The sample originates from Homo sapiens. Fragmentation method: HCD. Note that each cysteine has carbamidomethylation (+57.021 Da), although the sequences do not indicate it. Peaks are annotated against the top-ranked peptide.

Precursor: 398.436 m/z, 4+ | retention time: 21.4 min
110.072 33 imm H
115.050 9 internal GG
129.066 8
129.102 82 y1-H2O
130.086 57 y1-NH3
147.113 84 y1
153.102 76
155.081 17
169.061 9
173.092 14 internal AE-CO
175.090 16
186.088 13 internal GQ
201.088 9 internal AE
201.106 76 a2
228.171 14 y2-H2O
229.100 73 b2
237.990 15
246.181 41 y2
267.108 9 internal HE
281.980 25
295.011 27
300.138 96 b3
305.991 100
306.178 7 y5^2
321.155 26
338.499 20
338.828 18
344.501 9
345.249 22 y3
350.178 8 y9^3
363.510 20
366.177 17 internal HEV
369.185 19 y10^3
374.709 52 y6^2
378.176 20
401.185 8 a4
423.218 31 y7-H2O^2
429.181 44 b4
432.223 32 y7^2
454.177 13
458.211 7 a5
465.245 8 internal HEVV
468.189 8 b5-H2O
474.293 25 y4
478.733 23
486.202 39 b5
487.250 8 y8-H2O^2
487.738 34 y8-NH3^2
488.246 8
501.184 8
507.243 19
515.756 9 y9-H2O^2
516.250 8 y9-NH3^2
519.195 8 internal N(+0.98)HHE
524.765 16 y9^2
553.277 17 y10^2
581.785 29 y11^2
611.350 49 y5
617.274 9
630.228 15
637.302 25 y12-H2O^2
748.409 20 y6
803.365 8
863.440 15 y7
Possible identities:
1) PMAEGGGQN(+0.98)HHEVVK - probable
Modifications: deamidation on N9 | Molecular formula: C66H103N21O23S | Theoretical neutral mass: 1589.7256 Da | Matched intensity: 70% | Observed mass: 1589.715 Da